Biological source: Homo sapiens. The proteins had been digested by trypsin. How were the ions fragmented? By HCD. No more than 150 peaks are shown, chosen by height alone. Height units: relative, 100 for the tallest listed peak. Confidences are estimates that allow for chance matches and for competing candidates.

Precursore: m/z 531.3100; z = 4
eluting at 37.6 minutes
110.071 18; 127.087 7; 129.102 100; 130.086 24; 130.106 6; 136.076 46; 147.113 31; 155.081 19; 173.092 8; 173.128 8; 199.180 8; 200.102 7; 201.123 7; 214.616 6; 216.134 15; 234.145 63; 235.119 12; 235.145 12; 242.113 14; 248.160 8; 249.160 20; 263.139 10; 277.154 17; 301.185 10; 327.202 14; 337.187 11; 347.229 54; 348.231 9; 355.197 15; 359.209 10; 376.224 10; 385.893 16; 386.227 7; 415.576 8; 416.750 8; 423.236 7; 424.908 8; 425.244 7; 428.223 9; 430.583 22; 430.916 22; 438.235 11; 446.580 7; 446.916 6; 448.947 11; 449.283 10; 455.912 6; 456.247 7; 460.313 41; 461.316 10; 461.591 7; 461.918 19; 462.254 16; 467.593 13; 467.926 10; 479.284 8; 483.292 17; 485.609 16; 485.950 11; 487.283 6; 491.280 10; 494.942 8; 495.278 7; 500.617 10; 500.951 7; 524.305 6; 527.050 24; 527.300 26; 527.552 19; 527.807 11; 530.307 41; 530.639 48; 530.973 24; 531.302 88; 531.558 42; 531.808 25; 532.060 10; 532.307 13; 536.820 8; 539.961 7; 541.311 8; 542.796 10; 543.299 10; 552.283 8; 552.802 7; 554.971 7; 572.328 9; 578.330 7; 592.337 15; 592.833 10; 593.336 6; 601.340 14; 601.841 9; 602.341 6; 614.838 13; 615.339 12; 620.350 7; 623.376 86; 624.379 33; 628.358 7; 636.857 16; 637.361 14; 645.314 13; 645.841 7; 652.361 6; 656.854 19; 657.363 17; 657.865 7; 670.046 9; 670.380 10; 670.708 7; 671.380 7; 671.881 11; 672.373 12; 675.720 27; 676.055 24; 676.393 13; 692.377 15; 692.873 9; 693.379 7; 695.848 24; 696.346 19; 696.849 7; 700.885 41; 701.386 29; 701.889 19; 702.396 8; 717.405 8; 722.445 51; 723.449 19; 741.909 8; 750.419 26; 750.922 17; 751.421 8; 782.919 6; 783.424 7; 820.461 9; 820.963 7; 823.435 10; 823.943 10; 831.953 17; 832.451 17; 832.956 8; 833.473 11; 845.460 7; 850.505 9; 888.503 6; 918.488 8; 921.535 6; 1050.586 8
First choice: PGSIKPHQKVEAQVYILSK
Certainty: fairly confident
Modified residues: none
Precursor mass error: +7.7 ppm
Intensity explained: 69%
Species: Homo sapiens
Precursor neutral mass: 2121.211 Da
Order not shown by the fragments: P6-H7
Marked peaks: immonium H (110.07); a2 (127.09); y1-H2O (129.10); y1-NH3 (130.09); y1-H2O iso1 (130.11); immonium Y (136.08); y1 (147.11); b2 (155.08); SI-CO internal (173.13); AQ internal (200.10); SI internal (201.12); y2-H2O (216.13); y2 (234.15); PH internal (235.12); VY-CO internal (235.15); b3 (242.11); YI-CO internal (249.16); VY internal (263.14); YI internal (277.15); a4 (327.20); b4-H2O (337.19); y3 (347.23); y3 iso1 (348.23); b4 (355.20); b7++ (359.21); VYI internal (376.22); y7-H2O++ (416.75); b8++ (423.24); b12+++ (424.91); b12+++ iso1 (425.24); y4 (460.31); y4 iso1 (461.32); b13+++ (467.59); b13+++ iso1 (467.93); b5 (483.29); b9++ (487.28); b14+++ (500.62); b14+++ iso1 (500.95); precursor-NH3++++ (527.05); precursor-NH3++++ iso1 (527.30); precursor-NH3++++ iso2 (527.55); precursor-NH3++++ iso3 (527.81); precursor++++ (531.30); precursor++++ iso1 (531.56); precursor++++ iso2 (531.81); precursor++++ iso3 (532.06); b10++ (536.82); b15+++ (554.97); b11-H2O++ (592.34); b11-H2O++ iso1 (592.83); b11-H2O++ iso2 (593.34); b11++ (601.34); b11++ iso1 (601.84); b11++ iso2 (602.34); y5 (623.38); y5 iso1 (624.38); b12++ (636.86); b12++ iso1 (637.36); y18+++ (675.72); y18+++ iso1 (676.06); y18+++ iso2 (676.39); b13-NH3++ (692.38); b13-NH3++ iso1 (692.87); b13-NH3++ iso2 (693.38); b13++ (700.89); b13++ iso1 (701.39); b13++ iso2 (701.89); b13++ iso3 (702.40); b7 (717.41); y6 (722.45); y6 iso1 (723.45); b14-NH3++ (741.91); b14++ (750.42); b14++ iso1 (750.92); b14++ iso2 (751.42); y14++ (820.46); y14++ iso1 (820.96); b15-NH3++ (823.44); b15-NH3++ iso1 (823.94); b15++ (831.95); b15++ iso1 (832.45); b15++ iso2 (832.96); y7-NH3 (833.47); b8 (845.46); y7 (850.51); y8 (921.54); y9 (1050.59)